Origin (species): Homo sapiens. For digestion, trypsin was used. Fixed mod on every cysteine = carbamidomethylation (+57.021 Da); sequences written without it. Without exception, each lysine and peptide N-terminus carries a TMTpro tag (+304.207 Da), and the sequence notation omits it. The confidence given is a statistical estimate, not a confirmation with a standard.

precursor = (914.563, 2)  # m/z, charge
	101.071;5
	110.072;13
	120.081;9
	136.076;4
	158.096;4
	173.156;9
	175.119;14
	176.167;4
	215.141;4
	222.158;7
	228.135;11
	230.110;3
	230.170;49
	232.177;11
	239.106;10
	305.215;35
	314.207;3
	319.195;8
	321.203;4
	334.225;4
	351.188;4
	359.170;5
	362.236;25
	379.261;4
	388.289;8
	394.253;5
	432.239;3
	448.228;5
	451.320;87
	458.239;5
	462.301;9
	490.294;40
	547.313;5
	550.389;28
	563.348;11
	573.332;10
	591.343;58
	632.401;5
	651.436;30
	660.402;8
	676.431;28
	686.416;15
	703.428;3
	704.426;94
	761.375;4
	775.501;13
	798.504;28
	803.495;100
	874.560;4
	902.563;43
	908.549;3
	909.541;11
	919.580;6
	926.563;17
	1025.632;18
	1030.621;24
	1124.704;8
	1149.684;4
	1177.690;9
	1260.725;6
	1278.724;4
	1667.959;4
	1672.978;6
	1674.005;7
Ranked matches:
- GQTLVVQFTVK 0.99
PTMs: only the fixed ones
Calculated monoisotopic mass: 1827.1115 Da
From protein: Calreticulin (CALR, P27797)
Location: 88-98
Organism: Homo sapiens
Neutral mass: 1827.111 Da
Residues whose order the peaks leave open: none
Assignments: 101.071: imm. Q | 120.081: imm. F | 215.141: internal TL | 228.135: internal VQ | 305.215: tag ion | 314.207: internal TLV | 362.236: b1 | 451.320: y1 | 462.301: a2 | 490.294: b2 | 550.389: y2 | 563.348: a3 | 573.332: b3-H2O | 591.343: b3 | 651.436: y3 | 676.431: a4 | 686.416: b4-H2O | 704.426: b4 | 775.501: a5 | 798.504: y4 | 803.495: b5 | 902.563: b6 | 908.549: y5-H2O | 909.541: y5-NH3 | 926.563: y5 | 1025.632: y6 | 1030.621: b7 | 1124.704: y7 | 1177.690: b8 | 1260.725: b9-H2O